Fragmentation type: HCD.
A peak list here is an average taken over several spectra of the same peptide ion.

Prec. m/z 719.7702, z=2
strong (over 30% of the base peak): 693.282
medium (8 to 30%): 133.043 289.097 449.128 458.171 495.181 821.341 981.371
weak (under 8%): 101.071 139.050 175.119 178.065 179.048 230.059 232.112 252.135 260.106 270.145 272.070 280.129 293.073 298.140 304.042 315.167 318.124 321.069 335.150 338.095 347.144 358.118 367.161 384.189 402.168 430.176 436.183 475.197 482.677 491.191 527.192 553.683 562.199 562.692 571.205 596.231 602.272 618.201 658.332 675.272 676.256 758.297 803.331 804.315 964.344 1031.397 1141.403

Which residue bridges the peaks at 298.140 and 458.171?
A difference of 160.031 is observed; it matches cysteine (C) with carbamidomethylation, residue mass 160.031.

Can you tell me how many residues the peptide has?
Residue count: 11.

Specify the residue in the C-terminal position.
R, arginine.

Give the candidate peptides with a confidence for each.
{"Q[Gln->pyro-Glu]SVC[Carbamidomethyl]C[Carbamidomethyl]QPTC[Carbamidomethyl]C[Carbamidomethyl]R": 0.99}

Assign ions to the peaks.
101.071 = imm. Q | 133.043 = imm. C(cam) | 175.119 = y1 | 232.112 = int VC[Carbamidomethyl]-28 | 260.106 = int VC[Carbamidomethyl] | 270.145 = a3 | 280.129 = b3-18 | 289.097 = int C[Carbamidomethyl]Q | 293.073 = int C[Carbamidomethyl]C[Carbamidomethyl]-28 | 298.140 = b3 | 318.124 = y2-17 | 321.069 = int C[Carbamidomethyl]C[Carbamidomethyl] | 335.150 = y2 | 347.144 = y5^2 | 402.168 = y6-18^2 | 430.176 = a4 | 449.128 = int C[Carbamidomethyl]C[Carbamidomethyl]Q | 458.171 = b4 | 482.677 = y7-17^2 | 491.191 = y7^2 | 495.181 = y3 | 562.199 = y8-18^2 | 562.692 = y8-17^2 | 571.205 = y8^2 | 596.231 = y4 | 618.201 = b5 | 675.272 = y5-18 | 676.256 = y5-17 | 693.282 = y5 | 803.331 = y6-18 | 804.315 = y6-17 | 821.341 = y6 | 964.344 = y7-17 | 981.371 = y7 | 1141.403 = y8